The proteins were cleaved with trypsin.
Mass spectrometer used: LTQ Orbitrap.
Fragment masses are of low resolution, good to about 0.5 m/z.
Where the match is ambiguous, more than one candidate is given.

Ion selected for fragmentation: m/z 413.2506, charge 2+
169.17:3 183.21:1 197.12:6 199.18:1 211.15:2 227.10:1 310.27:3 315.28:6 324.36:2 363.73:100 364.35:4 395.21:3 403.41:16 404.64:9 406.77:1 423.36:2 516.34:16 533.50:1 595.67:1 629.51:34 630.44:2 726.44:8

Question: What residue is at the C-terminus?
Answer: Arginine, i.e. R.

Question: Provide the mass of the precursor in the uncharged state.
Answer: It comes to 824.487 Da, via (m/z − 1.00728) × 2.

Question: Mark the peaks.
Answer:
| m/z | ion |
|---|---|
| 403.41 | y3+ |
| 516.34 | y4+ |
| 629.51 | y5+ |
| 315.28 | y5++ |
| 726.44 | y6+ |
| 363.73 | y6++ |
| 197.12 | b2+ |
| 310.27 | b3+ |
| 423.36 | b4+ |
| 169.17 | a2+ |
| 630.44 | y5+ iso1 |

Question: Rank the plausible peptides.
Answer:
  VPLLNNR - 99%

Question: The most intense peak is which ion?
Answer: m/z 363.73: y6++, the last 6 residues (PLLNNR), charge 2+.